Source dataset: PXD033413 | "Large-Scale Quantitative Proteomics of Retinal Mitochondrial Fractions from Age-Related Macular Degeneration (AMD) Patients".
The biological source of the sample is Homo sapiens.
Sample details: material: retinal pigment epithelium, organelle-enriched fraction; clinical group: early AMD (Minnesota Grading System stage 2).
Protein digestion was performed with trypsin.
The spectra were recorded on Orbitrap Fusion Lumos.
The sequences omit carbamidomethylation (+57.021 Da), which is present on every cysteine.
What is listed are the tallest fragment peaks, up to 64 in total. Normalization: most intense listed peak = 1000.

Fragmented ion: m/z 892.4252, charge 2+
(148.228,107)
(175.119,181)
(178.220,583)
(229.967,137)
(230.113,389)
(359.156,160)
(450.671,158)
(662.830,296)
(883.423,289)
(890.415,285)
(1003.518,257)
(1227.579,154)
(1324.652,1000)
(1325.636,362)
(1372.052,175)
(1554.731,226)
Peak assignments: 175.119 = y(1) | 890.415 = y(8) | 1003.518 = y(9) | 1227.579 = y(11) | 1324.652 = y(12) | 662.830 = y(12)^2+ | 1554.731 = y(14) | 230.113 = b(2) | 359.156 = b(3) | 883.423 = precursor-H2O^2+
Candidate peptides:
* TQETPSHLEELEGSAR 90%
Chemical formula: C73H118N22O30 | Theoretical neutral mass: 1782.8384 Da | Mass error: -1.4 ppm | Explained intensity: 68% | Cleavages seen: 7 of 15 | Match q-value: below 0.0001 | Protein: Tandem C2 domains nuclear protein (TC2N, Q8N9U0) | Position in protein: 89-104 | Residues the ladder does not order: T1-Q2, S6-H7, E9-A15